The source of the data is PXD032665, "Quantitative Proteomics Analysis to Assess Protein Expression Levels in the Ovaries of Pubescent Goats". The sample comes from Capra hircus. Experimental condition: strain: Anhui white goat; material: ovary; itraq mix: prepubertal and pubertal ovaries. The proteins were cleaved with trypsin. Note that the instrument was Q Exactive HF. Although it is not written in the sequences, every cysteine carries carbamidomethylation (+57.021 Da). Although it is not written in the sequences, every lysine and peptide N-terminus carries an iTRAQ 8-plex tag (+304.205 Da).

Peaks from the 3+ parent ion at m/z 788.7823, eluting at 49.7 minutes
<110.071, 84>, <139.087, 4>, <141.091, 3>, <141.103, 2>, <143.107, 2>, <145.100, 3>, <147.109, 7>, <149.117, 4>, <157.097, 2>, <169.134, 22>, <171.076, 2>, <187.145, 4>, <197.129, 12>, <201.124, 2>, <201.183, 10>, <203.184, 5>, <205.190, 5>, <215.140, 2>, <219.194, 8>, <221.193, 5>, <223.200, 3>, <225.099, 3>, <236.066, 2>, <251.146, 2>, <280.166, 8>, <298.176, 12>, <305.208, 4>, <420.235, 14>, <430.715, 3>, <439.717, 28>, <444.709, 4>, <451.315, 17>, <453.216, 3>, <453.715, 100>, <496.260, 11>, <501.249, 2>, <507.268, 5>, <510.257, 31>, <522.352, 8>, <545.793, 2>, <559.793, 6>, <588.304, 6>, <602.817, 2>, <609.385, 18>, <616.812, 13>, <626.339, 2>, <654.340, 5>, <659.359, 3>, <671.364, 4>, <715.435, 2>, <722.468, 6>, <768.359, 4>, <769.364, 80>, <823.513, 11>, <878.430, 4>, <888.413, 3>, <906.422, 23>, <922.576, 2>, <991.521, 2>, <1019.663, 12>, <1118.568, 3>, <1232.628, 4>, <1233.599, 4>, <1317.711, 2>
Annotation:
451.315,y1
522.352,y2
609.385,y3
722.468,y4
823.513,y5
922.576,y6
420.235,b1
507.268,b2
654.340,b3
769.364,b4
906.422,b5
453.715,b5++
510.257,b6++
1118.568,b7
559.793,b7++
588.304,b8++
1232.628,b9
616.812,b9++
888.413,b5-H2O
444.709,b5-H2O++
501.249,b6-H2O++
626.339,a3
878.430,a5
157.097,VG internal
169.134,PV-CO internal
187.145,TL-CO internal
197.129,PV internal
201.124,VT internal
215.140,TL internal
280.166,PVT-H2O internal
298.176,PVT internal
110.071,imm(H)
305.208,intact tag
Likeliest peptide: DSFDHLVGGIPVTLSAK
Probability correct: 99%
Alternatives: none
PTMs: only the fixed ones
Theoretical neutral mass: 2363.3310 Da
Error: -2.5 ppm
Backbone bonds with an ion: 15 of 16
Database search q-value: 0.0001
Neutral mass: 2363.325 Da
Order taken from the database: I10-P11